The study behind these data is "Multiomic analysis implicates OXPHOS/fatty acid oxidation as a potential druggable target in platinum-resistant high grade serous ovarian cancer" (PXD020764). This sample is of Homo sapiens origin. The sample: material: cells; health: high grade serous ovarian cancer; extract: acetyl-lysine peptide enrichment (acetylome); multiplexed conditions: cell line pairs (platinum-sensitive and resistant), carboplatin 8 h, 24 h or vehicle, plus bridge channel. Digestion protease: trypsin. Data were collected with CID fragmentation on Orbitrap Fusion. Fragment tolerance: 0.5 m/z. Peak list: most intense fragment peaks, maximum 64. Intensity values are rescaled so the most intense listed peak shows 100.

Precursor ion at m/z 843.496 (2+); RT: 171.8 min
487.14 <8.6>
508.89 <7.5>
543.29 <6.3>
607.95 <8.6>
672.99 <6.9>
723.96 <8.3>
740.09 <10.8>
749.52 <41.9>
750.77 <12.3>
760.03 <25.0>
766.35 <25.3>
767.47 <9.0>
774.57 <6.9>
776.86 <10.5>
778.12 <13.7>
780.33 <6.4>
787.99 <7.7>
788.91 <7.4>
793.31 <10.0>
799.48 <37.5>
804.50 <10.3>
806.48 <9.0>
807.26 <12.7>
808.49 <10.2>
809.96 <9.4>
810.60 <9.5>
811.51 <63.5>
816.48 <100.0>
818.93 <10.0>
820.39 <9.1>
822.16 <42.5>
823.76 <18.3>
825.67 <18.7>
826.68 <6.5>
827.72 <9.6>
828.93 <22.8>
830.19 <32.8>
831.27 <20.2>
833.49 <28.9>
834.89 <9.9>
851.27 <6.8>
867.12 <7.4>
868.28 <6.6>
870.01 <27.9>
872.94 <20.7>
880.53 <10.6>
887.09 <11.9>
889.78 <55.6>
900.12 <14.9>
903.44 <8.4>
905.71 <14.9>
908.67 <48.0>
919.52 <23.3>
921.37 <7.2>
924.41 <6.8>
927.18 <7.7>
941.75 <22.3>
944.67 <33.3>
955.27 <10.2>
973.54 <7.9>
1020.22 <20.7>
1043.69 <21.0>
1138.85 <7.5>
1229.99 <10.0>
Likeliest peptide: [TMT6plex]-NLYFLYLIELR 90%
Mods: a TMT 6/10/11-plex tag on the N-terminus
Formula: C80[13C]4H129N16[15N]O19
Theoretical neutral mass: 1684.9755 Da
Matched intensity: 9%
Backbone bonds with an ion: 3 of 10
Measured neutral mass: 1684.977 Da
Order not shown by the fragments: N1-F4, L7-R11
Peaks accounted for: 806.48 -> y6, 919.52 -> y7, 880.53 -> b5, 1043.69 -> b6, 749.52 -> b4-H2O